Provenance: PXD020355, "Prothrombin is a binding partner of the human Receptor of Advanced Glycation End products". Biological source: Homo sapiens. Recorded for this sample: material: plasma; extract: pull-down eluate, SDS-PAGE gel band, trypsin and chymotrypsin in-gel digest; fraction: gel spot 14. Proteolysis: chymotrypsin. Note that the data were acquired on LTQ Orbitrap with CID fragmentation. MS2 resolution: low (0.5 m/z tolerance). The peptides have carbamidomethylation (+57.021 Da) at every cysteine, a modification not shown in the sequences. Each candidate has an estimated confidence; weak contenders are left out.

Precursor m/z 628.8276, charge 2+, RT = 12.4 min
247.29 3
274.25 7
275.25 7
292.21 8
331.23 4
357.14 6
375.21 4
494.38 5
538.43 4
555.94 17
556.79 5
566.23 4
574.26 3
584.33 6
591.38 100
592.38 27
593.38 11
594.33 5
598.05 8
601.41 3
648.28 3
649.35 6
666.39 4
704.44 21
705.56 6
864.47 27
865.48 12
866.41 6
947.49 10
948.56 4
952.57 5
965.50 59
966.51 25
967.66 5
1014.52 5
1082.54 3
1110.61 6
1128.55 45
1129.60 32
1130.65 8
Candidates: {"KYTCLPGYVR": 0.99}
Molecular formula: C57H89N15O15S; Monoisotopic mass: 1255.6383 Da; Mass error: +1.8 ppm; Matched intensity: 77%; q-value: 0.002; Organism: Homo sapiens; Neutral mass: 1255.641 Da; Specificity: one end was not made by the enzyme
What each peak is: y4 at 494.38, y5 at 591.38, y6 at 704.44, y7 at 864.47, y8 at 965.50, y9 at 1128.55, b2 at 292.21, b5 at 666.39, b9 at 1082.54, y5-NH3 at 574.26, y8-H2O at 947.49, y9-H2O at 1110.61, y9-H2O 2+ at 555.94, b2-NH3 at 275.25, b3-H2O at 375.21, b5-H2O at 648.28, b5-NH3 at 649.35, y5 M+1 at 592.38, y6 M+1 at 705.56, y7 M+1 at 865.48, y9 M+1 at 1129.60